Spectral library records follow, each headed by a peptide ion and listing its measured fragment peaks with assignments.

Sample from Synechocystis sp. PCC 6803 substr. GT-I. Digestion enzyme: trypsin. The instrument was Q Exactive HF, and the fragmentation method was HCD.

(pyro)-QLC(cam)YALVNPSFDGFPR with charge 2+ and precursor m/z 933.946
• 133.043 — 9 (Imm-C(cam))
• 136.076 — 11 (Imm-Y)
• 175.119 — 3 (y1)
• 185.128 — 1 (int(AL))
• 205.097 — 2 (int(GF))
• 225.124 — 1 (b2)
• 235.107 — 2 (int(YA))
• 242.150 — 2
• 255.145 — 3 (y2-17)
• 272.172 — 18 (y2)
• 294.145 — 2
• 296.107 — 2 (int(C(cam)Y-28))
• 324.101 — 1 (int(C(cam)Y))
• 348.192 — 2 (int(YAL))
• 357.159 — 3 (a3)
• 385.154 — 83 (b3)
• 387.150 — 2
• 395.138 — 4 (int(C(cam)YA))
• 419.240 — 2 (y3)
• 429.213 — 6
• 447.186 — 1 (int(PSFD))
• 457.208 — 23
• 476.262 — 33 (y4)
• 520.223 — 16 (a4)
• 528.246 — 3
• 548.218 — 84 (b4)
• 586.866 — 1
• 591.288 — 4 (y5)
• 614.633 — 1
• 619.255 — 100 (b5)
• 623.284 — 1
• 642.651 — 1
• 651.280 — 2 (int(PSFDGF))
• 732.338 — 17 (b6)
• 738.358 — 3 (y6)
• 765.321 — 1
• 825.390 — 5 (y7)
• 831.407 — 3 (b7)
• 899.558 — 1
• 904.319 — 1
• 904.432 — 2 (y8-18)
• 904.563 — 2
• 907.814 — 2
• 908.059 — 2
• 920.575 — 1
• 922.442 — 77 (y8)
• 924.575 — 3
• 924.827 — 1
• 927.575 — 1
• 927.915 — 1
• 928.820 — 2
• 929.075 — 4
• 1018.474 — 4 (y9-18)
• 1019.464 — 7 (y9-17)
• 1036.485 — 89 (y9)
• 1047.453 — 5
• 1118.530 — 2 (y10-17)
• 1135.554 — 50 (y10)
• 1146.522 — 5
• 1231.617 — 1 (y11-17)
• 1248.638 — 27 (y11)
• 1319.675 — 13 (y12)
• 1482.742 — 2 (y13)
Match probability: 99%

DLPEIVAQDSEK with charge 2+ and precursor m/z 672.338
• 98.902 — 3
• 127.392 — 3
• 141.102 — 20
• 147.113 — 10 (y1)
• 159.113 — 3
• 169.098 — 24
• 173.092 — 3
• 185.165 — 3
• 187.144 — 5
• 199.108 — 35 (int(PE-28))
• 201.124 — 61 (a2)
• 210.073 — 27
• 210.085 — 14
• 215.139 — 4
• 227.103 — 100 (int(PE))
• 229.118 — 26 (b2)
• 230.113 — 4
• 238.118 — 28
• 256.129 — 23
• 276.027 — 3
• 304.191 — 5
• 309.192 — 14
• 327.203 — 13
• 337.187 — 31
• 340.187 — 43 (int(LPE))
• 355.198 — 16
• 363.187 — 16 (y3)
• 411.260 — 3
• 439.255 — 12 (int(PEIV))
• 455.212 — 5 (b4)
• 460.312 — 4
• 478.215 — 6 (y4)
• 499.078 — 3
• 518.266 — 5
• 549.279 — 6 (y10-18^2)
• 558.283 — 86 (y10^2)
• 561.305 — 3
• 581.694 — 3
• 588.265 — 3 (y5-18)
• 606.273 — 10 (y5)
• 616.813 — 3
• 632.337 — 4
• 645.655 — 3
• 677.309 — 65 (y6)
• 716.422 — 3
• 719.374 — 3
• 776.378 — 76 (y7)
• 787.465 — 5
• 832.458 — 4
• 874.498 — 37
• 888.493 — 4
• 889.463 — 68 (y8)
• 903.488 — 11
• 942.524 — 3
• 946.444 — 13
• 987.579 — 26
• 1000.495 — 3 (y9-18)
• 1004.540 — 11
• 1018.510 — 29 (y9)
• 1113.567 — 3
• 1115.560 — 35 (y10)
• 1117.640 — 3
• 1131.575 — 10
• 1173.688 — 4
Match probability: 99%

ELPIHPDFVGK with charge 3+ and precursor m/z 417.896
• 102.055 — 10 (a1)
• 110.072 — 80 (Imm-H)
• 120.081 — 8 (Imm-F)
• 129.066 — 11
• 129.102 — 24 (y1-18)
• 130.086 — 13 (y1-17)
• 138.066 — 6
• 141.066 — 11
• 147.113 — 15 (y1)
• 160.608 — 3
• 166.061 — 8
• 170.118 — 5
• 174.605 — 5
• 175.119 — 5
• 183.149 — 41 (int(LP-28))
• 186.124 — 7 (y2-18)
• 187.108 — 3 (y2-17)
• 197.129 — 100
• 204.134 — 31 (y2)
• 209.829 — 3
• 211.144 — 11 (int(LP))
• 213.087 — 6 (int(PD))
• 215.139 — 85 (a2)
• 223.155 — 4 (int(IH-28))
• 225.123 — 13 (b2-18)
• 234.124 — 5
• 235.119 — 4 (int(HP))
• 243.134 — 7 (b2)
• 251.150 — 19 (int(IH))
• 279.145 — 26
• 280.645 — 13
• 303.178 — 3
• 303.203 — 9 (y3)
• 330.193 — 3
• 331.679 — 45 (y6^2)
• 332.136 — 3
• 337.187 — 74 (y9^3)
• 340.182 — 6
• 348.203 — 39 (int(PIH))
• 350.146 — 3 (int(HPD))
• 354.179 — 6
• 360.155 — 14 (int(PDF))
• 389.716 — 3
• 391.203 — 5 (y7-18^2)
• 399.255 — 5
• 400.209 — 59 (y7^2)
• 431.229 — 6
• 450.271 — 17 (y4)
• 456.751 — 8 (y8^2)
• 459.224 — 7 (int(PDFV))
• 461.743 — 7
• 505.277 — 36 (y9^2)
• 560.283 — 7 (int(PIHPD))
• 565.298 — 15 (y5)
• 596.282 — 4
• 653.304 — 3
• 662.351 — 82 (y6)
• 679.361 — 3
• 707.352 — 13 (int(PIHPDF))
• 781.399 — 8 (y7-18)
• 799.409 — 23 (y7)
• 806.417 — 5
• 863.440 — 3
• 912.495 — 3 (y8)
Match probability: 99%